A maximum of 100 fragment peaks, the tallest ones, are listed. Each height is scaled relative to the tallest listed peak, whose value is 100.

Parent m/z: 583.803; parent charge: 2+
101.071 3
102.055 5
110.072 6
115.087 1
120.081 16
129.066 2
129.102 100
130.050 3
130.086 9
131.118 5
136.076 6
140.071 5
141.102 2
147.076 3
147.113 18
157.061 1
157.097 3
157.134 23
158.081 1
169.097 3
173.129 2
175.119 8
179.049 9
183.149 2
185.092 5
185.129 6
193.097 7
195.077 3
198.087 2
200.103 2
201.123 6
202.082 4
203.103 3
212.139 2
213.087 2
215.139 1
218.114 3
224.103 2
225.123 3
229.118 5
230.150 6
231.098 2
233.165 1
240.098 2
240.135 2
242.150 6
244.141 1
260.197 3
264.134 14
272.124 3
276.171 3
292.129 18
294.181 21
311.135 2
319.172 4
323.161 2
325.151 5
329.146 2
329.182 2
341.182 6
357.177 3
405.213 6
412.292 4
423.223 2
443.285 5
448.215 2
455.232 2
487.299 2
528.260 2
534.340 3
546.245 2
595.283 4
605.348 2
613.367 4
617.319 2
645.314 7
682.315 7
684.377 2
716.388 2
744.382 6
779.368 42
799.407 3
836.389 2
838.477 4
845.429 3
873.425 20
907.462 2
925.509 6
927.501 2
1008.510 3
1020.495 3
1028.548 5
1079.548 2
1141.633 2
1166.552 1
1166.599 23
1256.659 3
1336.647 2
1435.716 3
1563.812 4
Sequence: SRGC(pam)AVVEFK
Confidence: 70%
Neutral mass: 1165.591 Da
Explained peaks: {"147.113": "y1", "294.181": "y2", "423.223": "y3", "244.141": "b2", "546.245": "b5", "645.314": "b6", "323.161": "b6++", "744.382": "b7", "873.425": "b8", "1020.495": "b9", "129.102": "y1-H2O", "130.086": "y1-NH3", "276.171": "y2-H2O", "405.213": "y3-H2O", "617.319": "a6", "716.388": "a7", "845.429": "a8", "1166.599": "parent", "102.055": "imm E", "120.081": "imm F"}

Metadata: Origin (species): Mus musculus. Cleavage enzyme: trypsin. Instrument used: Q Exactive HF. Peaks come from MaxQuant's processed lists, in which most multiply charged fragments are given as 1+.